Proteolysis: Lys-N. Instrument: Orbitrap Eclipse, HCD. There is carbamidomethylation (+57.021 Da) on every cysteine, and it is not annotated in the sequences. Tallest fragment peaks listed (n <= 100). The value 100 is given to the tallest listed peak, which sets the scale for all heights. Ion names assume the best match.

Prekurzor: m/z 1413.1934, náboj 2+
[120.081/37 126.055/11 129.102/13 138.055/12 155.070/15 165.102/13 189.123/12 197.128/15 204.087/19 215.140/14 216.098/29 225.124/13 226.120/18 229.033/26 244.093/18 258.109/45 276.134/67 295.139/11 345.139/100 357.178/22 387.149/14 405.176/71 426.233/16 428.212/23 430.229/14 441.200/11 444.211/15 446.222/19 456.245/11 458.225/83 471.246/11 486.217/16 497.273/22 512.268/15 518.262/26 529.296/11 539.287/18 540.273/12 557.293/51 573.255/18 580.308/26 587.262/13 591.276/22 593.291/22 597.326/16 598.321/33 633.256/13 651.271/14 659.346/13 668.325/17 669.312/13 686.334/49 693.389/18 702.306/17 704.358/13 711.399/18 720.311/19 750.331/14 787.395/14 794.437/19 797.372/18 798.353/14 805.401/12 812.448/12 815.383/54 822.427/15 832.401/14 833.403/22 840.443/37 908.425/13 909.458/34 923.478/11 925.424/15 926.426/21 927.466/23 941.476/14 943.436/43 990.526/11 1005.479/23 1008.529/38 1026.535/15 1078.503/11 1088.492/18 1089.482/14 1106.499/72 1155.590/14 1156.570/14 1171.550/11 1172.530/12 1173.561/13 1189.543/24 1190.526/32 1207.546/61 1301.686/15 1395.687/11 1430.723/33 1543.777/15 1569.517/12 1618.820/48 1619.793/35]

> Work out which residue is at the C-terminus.
Glycine, G.

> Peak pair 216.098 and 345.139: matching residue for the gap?
The peaks are 129.041 apart, matching glutamate (E) with residue mass 129.043.

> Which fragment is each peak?
189.123 -> y2 +LG | 446.222 -> y4 +QE | 593.291 -> y5 +F | 908.425 -> y8 +ESV | 1618.820 -> y15 | 216.098 -> b2 +TN | 345.139 -> b3 +E | 458.225 -> b4 +I | 557.293 -> b5 +V | 686.334 -> b6 +E | 815.383 -> b7 +E | 943.436 -> b8 +Q | 1106.499 -> b9 +Y | 1207.546 -> b10 +T | 428.212 -> y4-H2O | 441.200 -> b4-NH3 | 539.287 -> b5-H2O | 668.325 -> b6-H2O | 669.312 -> b6-NH3 | 797.372 -> b7-H2O | 798.353 -> b7-NH3 | 925.424 -> b8-H2O | 1088.492 -> b9-H2O | 1089.482 -> b9-NH3 | 1189.543 -> b10-H2O | 1190.526 -> b10-NH3 | 430.229 -> a4 | 529.296 -> a5 | 1078.503 -> a9 | 197.128 -> internal TL-H2O | 215.140 -> internal TL | 226.120 -> internal PQ | 244.093 -> internal NE | 258.109 -> internal EQ | 276.134 -> internal FQ | 357.178 -> internal NEI | 387.149 -> internal EEQ | 405.176 -> internal FQE | 426.233 -> internal PQSL | 456.245 -> internal NEIV | 471.246 -> internal EIVE | 486.217 -> internal VEEQ | 497.273 -> internal PQSLA | 518.262 -> internal FQEL | 598.321 -> internal PQSLAT | 120.081 -> imm F

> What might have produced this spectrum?
TNEIVEEQYTPQSLATLESVFQELG
Confidence: 0.99

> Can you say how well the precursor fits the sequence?
Computed m/z 1413.1900, giving +2.4 ppm error.